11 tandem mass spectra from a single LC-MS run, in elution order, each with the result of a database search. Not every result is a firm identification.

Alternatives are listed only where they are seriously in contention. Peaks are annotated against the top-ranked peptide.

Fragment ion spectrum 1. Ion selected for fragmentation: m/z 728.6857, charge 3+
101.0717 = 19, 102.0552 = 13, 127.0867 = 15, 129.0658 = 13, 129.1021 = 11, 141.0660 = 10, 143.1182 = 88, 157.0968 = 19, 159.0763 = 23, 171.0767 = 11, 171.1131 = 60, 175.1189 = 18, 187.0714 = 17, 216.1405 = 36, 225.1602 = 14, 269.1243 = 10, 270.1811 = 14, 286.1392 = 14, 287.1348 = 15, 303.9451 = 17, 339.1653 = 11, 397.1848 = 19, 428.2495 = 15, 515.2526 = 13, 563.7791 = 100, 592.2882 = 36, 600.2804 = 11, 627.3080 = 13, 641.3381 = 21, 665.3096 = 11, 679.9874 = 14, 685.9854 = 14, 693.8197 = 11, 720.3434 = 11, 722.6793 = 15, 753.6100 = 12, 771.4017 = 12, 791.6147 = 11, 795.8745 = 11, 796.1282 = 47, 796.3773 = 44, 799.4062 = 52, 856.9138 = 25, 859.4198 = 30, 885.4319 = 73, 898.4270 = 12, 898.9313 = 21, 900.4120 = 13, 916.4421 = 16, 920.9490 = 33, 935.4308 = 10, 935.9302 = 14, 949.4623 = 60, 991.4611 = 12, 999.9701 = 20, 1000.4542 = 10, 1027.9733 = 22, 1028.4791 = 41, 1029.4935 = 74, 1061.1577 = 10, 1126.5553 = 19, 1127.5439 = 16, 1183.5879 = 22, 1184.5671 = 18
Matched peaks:
101.0717  a2
102.0552  immonium E
129.0658  b2
175.1189  y1
269.1243  b4-H2O
287.1348  b4
397.1848  b6-H2O
641.3381  y11++
722.6793  parent-H2O+++
799.4062  y15++
856.9138  y16++
885.4319  y17++
920.9490  y18++
949.4623  y19++
991.4611  y20-NH3++
999.9701  y20++
1028.4791  y21++
Leading candidate: GAGTGAGDGSTAPQELNNSRPAR
Probability correct: 90%
Alternative assignments: none
From protein: CUE domain-containing protein 1 (Cuedc1, Q8R3V6)
Position in protein: 22-44
Neutral mass: 2183.035 Da

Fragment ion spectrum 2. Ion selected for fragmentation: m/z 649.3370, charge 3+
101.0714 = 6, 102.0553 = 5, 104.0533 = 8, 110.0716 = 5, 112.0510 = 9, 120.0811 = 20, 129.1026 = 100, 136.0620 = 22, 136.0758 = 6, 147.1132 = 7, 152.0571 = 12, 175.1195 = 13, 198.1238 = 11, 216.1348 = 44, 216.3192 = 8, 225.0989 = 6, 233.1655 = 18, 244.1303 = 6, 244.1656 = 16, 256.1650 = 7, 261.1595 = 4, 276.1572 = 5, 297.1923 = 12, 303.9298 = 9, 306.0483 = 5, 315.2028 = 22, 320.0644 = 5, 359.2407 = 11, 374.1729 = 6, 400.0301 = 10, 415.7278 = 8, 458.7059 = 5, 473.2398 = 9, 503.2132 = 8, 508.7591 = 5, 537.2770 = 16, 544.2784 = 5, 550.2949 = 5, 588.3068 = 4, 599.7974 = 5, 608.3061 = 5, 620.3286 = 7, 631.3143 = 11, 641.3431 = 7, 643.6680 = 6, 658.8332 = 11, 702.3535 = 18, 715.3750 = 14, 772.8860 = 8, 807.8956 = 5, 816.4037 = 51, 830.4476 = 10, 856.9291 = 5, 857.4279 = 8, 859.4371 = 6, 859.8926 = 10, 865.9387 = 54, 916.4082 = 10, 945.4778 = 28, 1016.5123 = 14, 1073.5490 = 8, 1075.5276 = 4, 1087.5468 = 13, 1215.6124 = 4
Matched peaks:
101.0714  immonium Q
102.0553  immonium E
104.0533  immonium M
129.1026  y1-H2O
147.1132  y1
503.2132  b4
544.2784  b9++
599.7974  b10-NH3++
608.3061  b10++
643.6680  parent-NH3+++
859.4371  b7
1087.5468  b9
1215.6124  b10
Leading candidate: LEEMVTRLDQEVAEVGK
Probability correct: 90%
Alternative assignments: none
From protein: CC2 protein (Tsg101, Q6LBE4)
Position in protein: 30-46
Neutral mass: 1944.989 Da
Probable co-eluting peptide: SKVSDLTQAANKNNDALR, 3+, precursor 649.01. Ions: y1 175.1195, b2 216.1348, b3 315.2028, y3 359.2407, y6 702.3535, y7 830.4476

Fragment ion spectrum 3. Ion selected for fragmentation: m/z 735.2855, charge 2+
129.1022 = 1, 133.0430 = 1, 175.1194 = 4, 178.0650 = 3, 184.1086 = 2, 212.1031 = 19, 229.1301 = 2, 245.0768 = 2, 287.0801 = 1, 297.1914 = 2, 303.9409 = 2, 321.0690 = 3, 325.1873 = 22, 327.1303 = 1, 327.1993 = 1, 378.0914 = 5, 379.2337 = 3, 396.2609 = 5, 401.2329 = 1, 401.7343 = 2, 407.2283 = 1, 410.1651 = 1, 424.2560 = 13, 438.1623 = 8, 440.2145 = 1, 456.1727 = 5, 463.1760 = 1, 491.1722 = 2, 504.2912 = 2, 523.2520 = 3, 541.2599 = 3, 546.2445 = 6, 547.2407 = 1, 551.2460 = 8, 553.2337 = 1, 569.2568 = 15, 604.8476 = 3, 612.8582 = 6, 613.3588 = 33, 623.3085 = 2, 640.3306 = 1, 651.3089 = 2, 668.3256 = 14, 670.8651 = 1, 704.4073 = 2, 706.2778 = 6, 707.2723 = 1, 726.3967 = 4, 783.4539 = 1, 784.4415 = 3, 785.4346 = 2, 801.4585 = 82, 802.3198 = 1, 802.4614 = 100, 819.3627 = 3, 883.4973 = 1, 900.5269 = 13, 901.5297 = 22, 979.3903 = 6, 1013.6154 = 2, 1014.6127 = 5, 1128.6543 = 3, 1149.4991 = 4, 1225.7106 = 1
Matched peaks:
133.0430  a1
175.1194  y1
321.0690  b2
378.0914  b3
491.1722  b4
546.2445  y4
706.2778  y5
819.3627  y6
979.3903  y7
1149.4991  y9
Leading candidate: C[+57.0215]C[+57.0215]GLC[+57.0215]IC[+57.0215]PC[+57.0215]NR
Probability correct: 90%
Alternative assignments: none
From protein: Synaptosomal-associated protein 23 (Snap23, O09044)
Position in protein: 79-89
Neutral mass: 1468.556 Da
Probable co-eluting peptide: EDPNLVPSISNKR, 2+, precursor 734.89. Ions: b2 245.0768, b4 456.1727, y4 504.2912, b5 569.2568, b6 668.3256, y6 704.4073, y7 801.4585, y8 900.5269, y9 1013.6154

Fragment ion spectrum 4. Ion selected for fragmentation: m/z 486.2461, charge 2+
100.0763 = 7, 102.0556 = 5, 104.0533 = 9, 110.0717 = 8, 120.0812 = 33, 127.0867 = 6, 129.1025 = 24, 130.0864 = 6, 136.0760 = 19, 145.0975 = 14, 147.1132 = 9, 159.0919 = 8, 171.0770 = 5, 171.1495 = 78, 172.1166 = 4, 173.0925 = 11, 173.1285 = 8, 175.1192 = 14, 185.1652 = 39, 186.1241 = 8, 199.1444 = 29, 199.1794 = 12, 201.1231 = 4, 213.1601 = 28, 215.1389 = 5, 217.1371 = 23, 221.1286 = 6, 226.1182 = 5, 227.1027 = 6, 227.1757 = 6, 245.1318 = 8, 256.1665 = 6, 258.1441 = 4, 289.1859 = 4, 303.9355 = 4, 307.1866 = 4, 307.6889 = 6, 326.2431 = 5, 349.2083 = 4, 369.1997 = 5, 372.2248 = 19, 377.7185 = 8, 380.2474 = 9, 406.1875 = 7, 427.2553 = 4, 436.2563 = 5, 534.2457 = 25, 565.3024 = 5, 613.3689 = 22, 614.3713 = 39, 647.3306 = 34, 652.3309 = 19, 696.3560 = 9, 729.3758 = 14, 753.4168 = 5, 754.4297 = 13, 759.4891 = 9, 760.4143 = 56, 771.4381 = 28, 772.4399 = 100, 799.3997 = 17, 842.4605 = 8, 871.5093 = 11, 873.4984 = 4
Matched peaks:
102.0556  immonium E
120.0812  immonium F
129.1025  y1-H2O
130.0864  y1-NH3
145.0975  a2
147.1132  y1
173.0925  b2
201.1231  y2-NH3
289.1859  y3
436.2563  y4
565.3024  y5
652.3309  y6
799.3997  y7
Leading candidate: ATFSEFAAK
Probability correct: 90%
Alternative assignments: none
From protein: Transcription elongation regulator 1 (Tcerg1, Q8CGF7)
Position in protein: 747-755
Neutral mass: 970.478 Da

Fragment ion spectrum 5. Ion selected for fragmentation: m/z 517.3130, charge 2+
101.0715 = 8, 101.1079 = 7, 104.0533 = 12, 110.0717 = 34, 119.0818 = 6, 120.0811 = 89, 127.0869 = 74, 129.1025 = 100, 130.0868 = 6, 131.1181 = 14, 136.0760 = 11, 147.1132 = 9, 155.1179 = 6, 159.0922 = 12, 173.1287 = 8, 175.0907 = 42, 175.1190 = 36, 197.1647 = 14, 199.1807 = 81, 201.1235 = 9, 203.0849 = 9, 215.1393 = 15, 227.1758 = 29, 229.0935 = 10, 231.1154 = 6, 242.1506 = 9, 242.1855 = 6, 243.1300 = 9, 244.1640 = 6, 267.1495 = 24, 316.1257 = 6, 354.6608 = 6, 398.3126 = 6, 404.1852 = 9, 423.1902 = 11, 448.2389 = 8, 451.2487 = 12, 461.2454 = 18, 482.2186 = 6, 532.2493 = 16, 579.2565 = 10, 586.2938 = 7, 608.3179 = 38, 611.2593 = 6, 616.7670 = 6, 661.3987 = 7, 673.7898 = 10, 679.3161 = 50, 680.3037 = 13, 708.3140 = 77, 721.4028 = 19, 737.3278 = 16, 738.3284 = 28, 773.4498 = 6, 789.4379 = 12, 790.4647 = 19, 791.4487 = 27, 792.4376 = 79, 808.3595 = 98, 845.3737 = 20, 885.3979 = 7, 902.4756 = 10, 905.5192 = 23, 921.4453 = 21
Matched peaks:
101.1079  a1
120.0811  immonium F
175.1190  y1
242.1855  b2
461.2454  y5
608.3179  y6
721.4028  y7
792.4376  y8
905.5192  y9
Leading candidate: KIAIFGATGR
Probability correct: 99%
Alternative assignments: none
From protein: Flavin reductase (NADPH) (Blvrb, Q923D2)
Position in protein: 5-14
Neutral mass: 1032.611 Da
Probable co-eluting peptide: AMNNSWHPEC[+57.0215]FR, 3+, precursor 516.89. Ions: b2 203.0849, y3 482.2186, y4 611.2593, y5 708.3140, y6 845.3737

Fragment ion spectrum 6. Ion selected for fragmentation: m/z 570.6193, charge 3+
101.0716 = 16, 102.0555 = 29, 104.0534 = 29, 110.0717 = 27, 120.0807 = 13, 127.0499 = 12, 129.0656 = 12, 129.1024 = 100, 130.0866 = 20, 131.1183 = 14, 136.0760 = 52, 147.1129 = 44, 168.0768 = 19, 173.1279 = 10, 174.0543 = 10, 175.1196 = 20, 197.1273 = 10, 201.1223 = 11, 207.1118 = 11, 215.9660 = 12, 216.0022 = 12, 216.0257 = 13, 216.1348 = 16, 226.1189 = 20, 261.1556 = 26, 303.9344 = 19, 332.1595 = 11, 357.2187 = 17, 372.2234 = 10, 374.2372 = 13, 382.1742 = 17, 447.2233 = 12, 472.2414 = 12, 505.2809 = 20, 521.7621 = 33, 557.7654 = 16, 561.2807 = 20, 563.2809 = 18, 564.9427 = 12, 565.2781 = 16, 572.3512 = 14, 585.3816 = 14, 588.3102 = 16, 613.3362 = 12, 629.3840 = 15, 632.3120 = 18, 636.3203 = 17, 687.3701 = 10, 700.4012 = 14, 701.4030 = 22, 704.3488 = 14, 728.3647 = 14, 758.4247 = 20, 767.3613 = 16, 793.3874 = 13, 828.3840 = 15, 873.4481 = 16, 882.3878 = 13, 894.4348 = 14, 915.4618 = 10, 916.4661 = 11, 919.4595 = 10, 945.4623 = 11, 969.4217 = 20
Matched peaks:
101.0716  immonium Q
102.0555  immonium E
104.0534  immonium M
129.1024  y1-H2O
130.0866  y1-NH3
147.1129  y1
226.1189  b2-NH3
261.1556  y2
374.2372  y3
472.2414  b8++
505.2809  y4
564.9427  parent-NH3+++
565.2781  parent-NH3+++ 13C
636.3203  y5
767.3613  y6
882.3878  y7
969.4217  y8
Leading candidate: KNKEQLSDMMMINK
Probability correct: 99%
Alternative assignments: none
From protein: Ras GTPase-activating-like protein IQGAP1 (Iqgap1, Q9JKF1)
Position in protein: 940-953
Neutral mass: 1708.836 Da

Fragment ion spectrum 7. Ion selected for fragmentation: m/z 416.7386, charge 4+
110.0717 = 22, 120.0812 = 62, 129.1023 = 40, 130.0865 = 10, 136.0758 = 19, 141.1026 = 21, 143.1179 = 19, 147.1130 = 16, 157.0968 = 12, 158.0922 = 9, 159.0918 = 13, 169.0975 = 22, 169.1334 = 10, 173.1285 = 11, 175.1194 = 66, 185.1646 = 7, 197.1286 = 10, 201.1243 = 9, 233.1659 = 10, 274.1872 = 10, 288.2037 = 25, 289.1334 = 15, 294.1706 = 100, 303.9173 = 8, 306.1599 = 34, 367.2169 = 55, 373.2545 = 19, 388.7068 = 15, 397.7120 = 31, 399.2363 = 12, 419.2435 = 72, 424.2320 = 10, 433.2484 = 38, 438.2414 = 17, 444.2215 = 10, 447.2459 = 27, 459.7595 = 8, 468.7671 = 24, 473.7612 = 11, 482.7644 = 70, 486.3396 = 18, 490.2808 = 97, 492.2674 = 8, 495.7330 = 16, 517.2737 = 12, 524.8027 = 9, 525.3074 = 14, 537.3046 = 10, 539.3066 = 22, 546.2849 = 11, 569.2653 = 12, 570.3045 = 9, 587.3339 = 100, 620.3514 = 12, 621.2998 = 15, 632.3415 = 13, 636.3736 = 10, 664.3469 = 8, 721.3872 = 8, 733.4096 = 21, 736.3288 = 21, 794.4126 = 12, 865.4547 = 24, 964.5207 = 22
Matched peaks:
110.0717  immonium H
129.1023  a2
141.1026  internal PA-CO
157.0968  b2
158.0922  y1-NH3
169.0975  internal PA
175.1194  y1
289.1334  y2-NH3
294.1706  y5++
306.1599  y2
388.7068  b8-H2O++
397.7120  b8++
419.2435  y3
438.2414  b9-H2O++
447.2459  b9++
473.7612  b10-H2O++
482.7644  b10++
490.2808  y4
539.3066  b11++
570.3045  y5-NH3
587.3339  y5
794.4126  b8
964.5207  b10
Leading candidate: VGKVEHGSVALPAIMR
Probability correct: 99%
Alternative assignments: none
From protein: Talin-1 (Tln1, P26039)
Position in protein: 439-454
Neutral mass: 1662.925 Da

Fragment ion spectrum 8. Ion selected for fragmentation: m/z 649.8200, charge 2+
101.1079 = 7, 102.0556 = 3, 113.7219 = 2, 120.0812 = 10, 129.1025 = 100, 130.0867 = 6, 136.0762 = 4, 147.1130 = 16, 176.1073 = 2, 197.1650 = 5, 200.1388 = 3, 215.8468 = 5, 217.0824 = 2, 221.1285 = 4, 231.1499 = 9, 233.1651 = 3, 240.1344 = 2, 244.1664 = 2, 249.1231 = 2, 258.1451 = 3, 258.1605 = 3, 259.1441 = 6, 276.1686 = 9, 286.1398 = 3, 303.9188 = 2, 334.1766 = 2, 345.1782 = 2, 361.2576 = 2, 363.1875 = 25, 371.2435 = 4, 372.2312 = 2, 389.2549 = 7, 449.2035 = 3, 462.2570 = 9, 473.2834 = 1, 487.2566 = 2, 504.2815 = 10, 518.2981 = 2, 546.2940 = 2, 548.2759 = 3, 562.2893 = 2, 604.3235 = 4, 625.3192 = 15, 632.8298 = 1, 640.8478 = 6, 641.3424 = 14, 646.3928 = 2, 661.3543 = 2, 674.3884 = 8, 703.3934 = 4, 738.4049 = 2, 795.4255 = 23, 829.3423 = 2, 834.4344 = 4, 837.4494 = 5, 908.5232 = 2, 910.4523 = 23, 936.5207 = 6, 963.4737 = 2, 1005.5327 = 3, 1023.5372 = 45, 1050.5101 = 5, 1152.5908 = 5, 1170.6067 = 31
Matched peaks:
102.0556  immonium E
120.0812  immonium F
221.1285  a2
249.1231  b2
473.2834  y4
604.3235  y5
703.3934  y6
834.4344  y7
963.4737  y8
1050.5101  y9
Leading candidate: FTSEMVMVQAR
Probability correct: 90%
Alternative assignments: none
From protein: Unconventional myosin-Ia (Myo1a, O88329)
Position in protein: 600-610
Neutral mass: 1297.625 Da
Probable co-eluting peptide: KFLDGIYVSEK, 2+, precursor 649.86. Ions: y1 147.1130, b2 276.1686, y3 363.1875, b3 389.2549, y4 462.2570, b4 504.2815, y5 625.3192, b6 674.3884, y6 738.4049, y7 795.4255, b7 837.4494, y8 910.4523, b8 936.5207, y9 1023.5372, b10 1152.5908, y10 1170.6067

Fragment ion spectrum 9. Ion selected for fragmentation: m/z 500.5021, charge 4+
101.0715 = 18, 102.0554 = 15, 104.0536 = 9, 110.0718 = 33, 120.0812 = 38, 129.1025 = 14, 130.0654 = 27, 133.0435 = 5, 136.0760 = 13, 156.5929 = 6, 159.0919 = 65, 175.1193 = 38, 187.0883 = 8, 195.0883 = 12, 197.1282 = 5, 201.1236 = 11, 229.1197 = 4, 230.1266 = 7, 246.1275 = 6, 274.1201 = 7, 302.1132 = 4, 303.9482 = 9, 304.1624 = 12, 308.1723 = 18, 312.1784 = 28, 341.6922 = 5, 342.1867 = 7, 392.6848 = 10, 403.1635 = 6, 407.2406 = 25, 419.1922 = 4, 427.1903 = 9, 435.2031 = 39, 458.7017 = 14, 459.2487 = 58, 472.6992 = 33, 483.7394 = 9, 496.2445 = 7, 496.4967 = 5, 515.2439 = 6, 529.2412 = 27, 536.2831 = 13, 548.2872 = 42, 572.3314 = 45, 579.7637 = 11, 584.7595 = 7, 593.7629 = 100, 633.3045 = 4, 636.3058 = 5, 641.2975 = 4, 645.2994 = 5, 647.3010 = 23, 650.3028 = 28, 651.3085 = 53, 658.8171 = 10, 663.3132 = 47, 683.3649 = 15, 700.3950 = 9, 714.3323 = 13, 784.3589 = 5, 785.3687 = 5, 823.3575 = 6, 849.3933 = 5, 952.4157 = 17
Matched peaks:
101.0715  immonium Q
102.0554  immonium E
104.0536  immonium M
110.0718  immonium H
120.0812  immonium F
133.0435  immonium C(cam)
156.5929  y2++
175.1193  y1
201.1236  internal LD-CO
229.1197  internal LD
230.1266  y3++
246.1275  internal C[+57.0215]L-CO
274.1201  internal C[+57.0215]L
312.1784  y2
342.1867  y5-NH3++
392.6848  b6++
403.1635  internal C[+57.0215]LE
407.2406  y6++
419.1922  b3
459.2487  y3
472.6992  b7++
496.2445  parent-NH3++++
496.4967  parent-NH3++++ 13C
515.2439  b4-NH3
529.2412  b8++
572.3314  y4
584.7595  b9-H2O++
593.7629  b9++
641.2975  b10-H2O++
647.3010  b5
650.3028  b10++
683.3649  y5-NH3
700.3950  y5
714.3323  b11++
784.3589  b6
Leading candidate: RMMLDHC[+57.0215]LELQLFHR
Probability correct: 99%
Alternative assignments: none
From protein: Spectrin alpha chain, non-erythrocytic 1 (Sptan1, P16546)
Position in protein: 1438-1452
Neutral mass: 1997.979 Da
Probable co-eluting peptide: HGIVEDWDLMER, 3+, precursor 500.57. Ions: b2 195.0883, y2 304.1624, b3 308.1723, y3 435.2031, b5 536.2831, y4 548.2872, b6 651.3085, y5 663.3132, y6 849.3933, b8 952.4157

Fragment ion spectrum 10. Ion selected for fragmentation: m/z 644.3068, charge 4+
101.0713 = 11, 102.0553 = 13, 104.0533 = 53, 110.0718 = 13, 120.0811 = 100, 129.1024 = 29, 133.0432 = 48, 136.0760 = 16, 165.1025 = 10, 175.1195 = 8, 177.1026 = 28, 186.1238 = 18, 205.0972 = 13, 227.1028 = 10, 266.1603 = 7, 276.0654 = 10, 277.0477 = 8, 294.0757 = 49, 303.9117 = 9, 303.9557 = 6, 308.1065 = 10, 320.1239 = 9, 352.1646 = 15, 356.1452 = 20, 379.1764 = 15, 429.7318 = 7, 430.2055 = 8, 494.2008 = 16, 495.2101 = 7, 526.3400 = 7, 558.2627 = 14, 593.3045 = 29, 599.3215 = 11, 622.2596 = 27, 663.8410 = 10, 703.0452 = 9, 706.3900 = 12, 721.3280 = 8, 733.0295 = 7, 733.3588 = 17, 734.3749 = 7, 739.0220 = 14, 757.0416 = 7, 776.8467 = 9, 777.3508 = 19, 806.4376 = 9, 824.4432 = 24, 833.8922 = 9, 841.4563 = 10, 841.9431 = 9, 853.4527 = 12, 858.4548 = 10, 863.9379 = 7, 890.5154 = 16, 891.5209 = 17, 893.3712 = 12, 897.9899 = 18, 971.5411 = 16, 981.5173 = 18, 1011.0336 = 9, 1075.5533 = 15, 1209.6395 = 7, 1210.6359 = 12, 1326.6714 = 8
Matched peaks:
101.0713  immonium Q
102.0553  immonium E
104.0533  immonium M
110.0718  immonium H
133.0432  immonium C(cam)
266.1603  b2
276.0654  y2-H2O
294.0757  y2
356.1452  internal PEE
806.4376  b7-H2O
824.4432  b7
897.9899  b16++
1011.0336  b18++
1075.5533  b19++
Leading candidate: HKLQMSVPGILNPHEIPEEMC[+57.0215]D
Probability correct: 90%
Alternative assignments: none
From protein: Exportin-1 (Xpo1, Q6P5F9)
Position in protein: 1050-1071
Neutral mass: 2573.198 Da
Probable co-eluting peptide: GFFIKPTVFGDVQDGM[+15.9949]R, 3+, precursor 643.99. Ions: y1 175.1195, b2 205.0972, b3 352.1646, y3 379.1764, y4 494.2008, y5 622.2596, y6 721.3280, b8 890.5154, y8 893.3712

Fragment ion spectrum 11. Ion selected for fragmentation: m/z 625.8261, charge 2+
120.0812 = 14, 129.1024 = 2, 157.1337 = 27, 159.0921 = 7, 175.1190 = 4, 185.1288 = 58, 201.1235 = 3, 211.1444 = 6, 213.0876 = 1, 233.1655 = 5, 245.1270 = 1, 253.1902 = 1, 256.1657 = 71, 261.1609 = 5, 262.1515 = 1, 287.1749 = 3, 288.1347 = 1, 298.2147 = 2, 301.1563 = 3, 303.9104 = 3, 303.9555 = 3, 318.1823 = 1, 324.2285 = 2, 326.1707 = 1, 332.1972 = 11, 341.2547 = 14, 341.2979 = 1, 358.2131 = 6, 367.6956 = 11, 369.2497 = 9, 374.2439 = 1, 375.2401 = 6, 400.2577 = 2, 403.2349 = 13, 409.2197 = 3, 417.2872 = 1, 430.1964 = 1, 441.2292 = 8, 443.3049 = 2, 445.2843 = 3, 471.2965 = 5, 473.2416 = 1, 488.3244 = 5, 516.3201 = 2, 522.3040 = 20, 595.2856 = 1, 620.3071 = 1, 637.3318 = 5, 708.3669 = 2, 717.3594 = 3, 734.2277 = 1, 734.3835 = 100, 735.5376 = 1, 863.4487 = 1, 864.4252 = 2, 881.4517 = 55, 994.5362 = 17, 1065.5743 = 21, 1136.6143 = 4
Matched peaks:
120.0812  immonium F
175.1190  y1
201.1235  a2
245.1270  y2-NH3
262.1515  y2
409.2197  y3
430.1964  b4
595.2856  y5
708.3669  y6
Leading candidate: DLNSLIDAFSR
Probability correct: 70%
Alternative assignments: anything else (prob. 30%)
Neutral mass: 1249.638 Da
Probable co-eluting peptide: LAALFPDLFSR, 2+, precursor 625.35. Ions: b2 185.1288, b3 256.1657, b4 369.2497, b5 516.3201, y4 522.3040, y5 637.3318, y6 734.3835, y7 881.4517, y8 994.5362, y9 1065.5743, y10 1136.6143

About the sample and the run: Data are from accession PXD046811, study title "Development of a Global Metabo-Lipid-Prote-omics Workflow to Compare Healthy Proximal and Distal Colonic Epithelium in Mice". Sample origin: Mus musculus. Experimental condition: genotype: wild type; health: healthy. Proteins were digested with trypsin. Spectra from Q Exactive HF-X, fragmentation method HCD.